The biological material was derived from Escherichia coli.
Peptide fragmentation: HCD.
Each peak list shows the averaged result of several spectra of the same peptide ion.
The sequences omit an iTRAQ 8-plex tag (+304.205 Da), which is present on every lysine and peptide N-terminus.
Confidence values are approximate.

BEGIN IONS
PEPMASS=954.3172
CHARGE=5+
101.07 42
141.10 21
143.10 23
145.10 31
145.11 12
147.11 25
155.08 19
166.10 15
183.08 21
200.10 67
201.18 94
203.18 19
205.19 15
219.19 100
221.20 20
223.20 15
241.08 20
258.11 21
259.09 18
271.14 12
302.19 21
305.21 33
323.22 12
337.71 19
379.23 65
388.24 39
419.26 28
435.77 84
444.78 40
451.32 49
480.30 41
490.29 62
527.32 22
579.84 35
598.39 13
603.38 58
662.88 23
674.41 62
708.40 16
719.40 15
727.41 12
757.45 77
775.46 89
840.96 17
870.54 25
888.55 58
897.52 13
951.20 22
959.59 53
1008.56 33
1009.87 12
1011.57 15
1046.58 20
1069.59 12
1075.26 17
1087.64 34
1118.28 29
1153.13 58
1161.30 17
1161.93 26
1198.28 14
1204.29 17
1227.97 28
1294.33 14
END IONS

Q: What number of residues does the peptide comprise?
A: The peptide has 36 residues.

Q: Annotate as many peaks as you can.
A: 101.07 -> imm(Q) | 200.10 -> internal AQ | 241.08 -> internal EE-H2O | 258.11 -> internal QE | 259.09 -> internal EE | 271.14 -> internal AQA | 305.21 -> whole tag | 419.26 -> b1 | 451.32 -> y1 | 490.29 -> b2 | 527.32 -> y6++ | 598.39 -> y2 | 603.38 -> b3 | 662.88 -> y9++ | 674.41 -> b4 | 719.40 -> internal GDNK | 727.41 -> y10++ | 757.45 -> b5-H2O | 775.46 -> b5 | 840.96 -> y12++ | 870.54 -> b6-H2O | 888.55 -> b6 | 897.52 -> y5 | 951.20 -> y20+++ | 959.59 -> b7 | 1008.56 -> y22+++ | 1011.57 -> y15++ | 1075.26 -> y24+++ | 1087.64 -> b8 | 1118.28 -> y25+++ | 1153.13 -> y18++ | 1161.30 -> y26+++

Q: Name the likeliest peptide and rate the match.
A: {"NALATIAQAQEESLGDNKPADDLLNLEGVDRDLAFK": 0.99}